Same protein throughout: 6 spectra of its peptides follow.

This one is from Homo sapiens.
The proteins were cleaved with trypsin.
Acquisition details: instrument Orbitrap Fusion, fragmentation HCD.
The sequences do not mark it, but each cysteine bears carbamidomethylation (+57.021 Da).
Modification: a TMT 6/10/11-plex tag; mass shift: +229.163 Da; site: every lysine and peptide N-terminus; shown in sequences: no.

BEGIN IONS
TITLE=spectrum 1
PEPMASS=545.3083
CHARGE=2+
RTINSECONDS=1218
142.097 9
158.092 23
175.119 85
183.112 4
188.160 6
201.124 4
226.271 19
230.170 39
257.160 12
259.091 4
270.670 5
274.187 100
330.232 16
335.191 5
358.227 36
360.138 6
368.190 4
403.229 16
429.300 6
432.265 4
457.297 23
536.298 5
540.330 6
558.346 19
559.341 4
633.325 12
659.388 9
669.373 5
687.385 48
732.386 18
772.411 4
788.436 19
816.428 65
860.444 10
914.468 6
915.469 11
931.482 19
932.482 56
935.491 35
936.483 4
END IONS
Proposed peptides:
  QVTEEVR - 99%
Identified fragments:
mz,ion
158.09,y1-NH3
175.12,y1
183.11,int(VT-H2O)
201.12,int(VT)
230.17,whole tag
257.16,y2-NH3
259.09,int(EE)
274.19,y2
330.23,a1
358.23,b1
360.14,int(TEE)
403.23,y3
429.30,a2
457.30,b2
536.30,prec-H2O++
540.33,b3-H2O
558.35,b3
633.33,y5
659.39,a4
669.37,b4-H2O
687.39,b4
732.39,y6
788.44,a5
816.43,b5

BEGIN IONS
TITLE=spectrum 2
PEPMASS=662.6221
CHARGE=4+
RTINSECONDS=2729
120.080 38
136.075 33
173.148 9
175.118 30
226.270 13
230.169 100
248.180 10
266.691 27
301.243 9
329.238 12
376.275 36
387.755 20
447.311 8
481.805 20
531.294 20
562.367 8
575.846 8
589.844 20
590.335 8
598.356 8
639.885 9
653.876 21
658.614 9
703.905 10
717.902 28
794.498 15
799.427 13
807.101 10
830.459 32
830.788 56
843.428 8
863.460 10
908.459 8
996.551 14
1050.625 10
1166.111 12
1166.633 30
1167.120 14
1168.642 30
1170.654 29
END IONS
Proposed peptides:
  FKVESEQQYFEIEKR - 99%
Identified fragments:
mz,ion
120.08,imm F
136.08,imm Y
175.12,y1
230.17,whole tag
266.69,y2++
387.76,y4++
481.81,b4++
589.84,b6++
653.88,b7++
717.90,b8++
799.43,b9++
843.43,y11++

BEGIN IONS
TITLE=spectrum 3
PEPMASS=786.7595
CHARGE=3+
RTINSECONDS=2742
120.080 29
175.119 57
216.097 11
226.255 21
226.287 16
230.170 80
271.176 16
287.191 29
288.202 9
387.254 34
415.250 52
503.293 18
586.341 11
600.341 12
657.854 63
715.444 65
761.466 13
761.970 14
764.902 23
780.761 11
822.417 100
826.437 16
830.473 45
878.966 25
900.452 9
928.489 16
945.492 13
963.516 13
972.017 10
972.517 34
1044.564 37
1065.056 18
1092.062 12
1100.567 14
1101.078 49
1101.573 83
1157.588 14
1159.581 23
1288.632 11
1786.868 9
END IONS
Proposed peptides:
  GQPSNKEDVDDLVSQLR - 99%
Identified fragments:
mz,ion
175.12,y1
216.10,int(SQ)
230.17,whole tag
271.18,y2-NH3
287.19,b1
288.20,y2
387.25,a2
415.25,b2
503.29,y4
600.34,b7++
657.85,b8++
715.44,y6
764.90,b10++
780.76,prec-H2O+++
822.42,b11++
830.47,y7
878.97,b12++
928.49,b13++
945.49,y8
972.02,b14++
972.52,y15++
1044.56,y9
1159.58,y10
1288.63,y11

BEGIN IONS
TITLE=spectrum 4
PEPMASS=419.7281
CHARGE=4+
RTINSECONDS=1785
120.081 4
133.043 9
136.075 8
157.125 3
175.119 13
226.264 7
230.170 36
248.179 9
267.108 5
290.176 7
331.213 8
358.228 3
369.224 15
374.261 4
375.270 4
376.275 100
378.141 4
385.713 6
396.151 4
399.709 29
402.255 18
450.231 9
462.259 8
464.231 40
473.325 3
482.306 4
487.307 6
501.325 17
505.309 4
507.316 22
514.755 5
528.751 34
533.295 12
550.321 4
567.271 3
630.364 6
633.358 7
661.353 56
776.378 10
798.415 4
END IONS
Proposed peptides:
  TMAQHEELMK - 99%
Identified fragments:
mz,ion
230.17,whole tag
267.11,int(HE)
376.28,y1
378.14,int(HEE-H2O)
396.15,int(HEE)
399.71,b5++
462.26,b2
464.23,b6++
507.32,y2
528.75,b7++
533.30,b3
633.36,a4
661.35,b4
798.42,b5

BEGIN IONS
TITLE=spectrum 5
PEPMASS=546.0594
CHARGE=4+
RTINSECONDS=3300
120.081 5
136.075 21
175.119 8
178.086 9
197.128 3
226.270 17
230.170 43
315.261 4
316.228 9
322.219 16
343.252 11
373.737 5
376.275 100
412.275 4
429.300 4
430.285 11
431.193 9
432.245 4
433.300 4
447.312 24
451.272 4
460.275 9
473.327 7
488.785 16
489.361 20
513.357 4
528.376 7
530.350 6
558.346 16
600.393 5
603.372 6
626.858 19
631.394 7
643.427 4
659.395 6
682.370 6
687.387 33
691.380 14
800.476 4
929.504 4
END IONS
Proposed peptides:
  LSQELEYLTEDVKR - 99%
Identified fragments:
mz,ion
136.08,imm Y
175.12,y1
230.17,whole tag
315.26,a1
316.23,y3++
343.25,b1
373.74,y4++
412.28,b2-H2O
430.29,b2
488.79,y6++
530.35,a3
558.35,b3
626.86,y8++
659.40,a4
682.37,y9-H2O++
687.39,b4
691.38,y9++
800.48,b5
929.50,b6

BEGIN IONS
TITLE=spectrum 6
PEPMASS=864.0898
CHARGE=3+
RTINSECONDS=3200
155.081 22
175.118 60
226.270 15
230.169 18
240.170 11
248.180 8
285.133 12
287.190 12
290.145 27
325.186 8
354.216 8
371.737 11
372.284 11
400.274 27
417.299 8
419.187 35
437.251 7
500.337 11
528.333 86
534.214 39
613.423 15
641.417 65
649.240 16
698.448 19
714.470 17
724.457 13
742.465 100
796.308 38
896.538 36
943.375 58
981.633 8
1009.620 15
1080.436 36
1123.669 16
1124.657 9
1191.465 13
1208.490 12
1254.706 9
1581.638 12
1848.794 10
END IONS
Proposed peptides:
  GLQLTPGIGGMQQHFFDDEDR - 99%
Identified fragments:
mz,ion
155.08,int(PG)
175.12,y1
230.17,whole tag
285.13,int(HF)
287.19,b1
290.15,y2
325.19,int(PGIG)
372.28,a2
400.27,b2
419.19,y3
500.34,a3
528.33,b3
534.21,y4
613.42,a4
641.42,b4
649.24,y5
714.47,a5
724.46,b5-H2O
742.47,b5
796.31,y6
896.54,b7
943.38,y7
1009.62,b8
1080.44,y8
1123.67,b10
1191.47,y9-NH3
1208.49,y9
1254.71,b11
1581.64,y13
1848.79,y16

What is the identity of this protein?
Nucleoprotein TPR (TPR, P12270).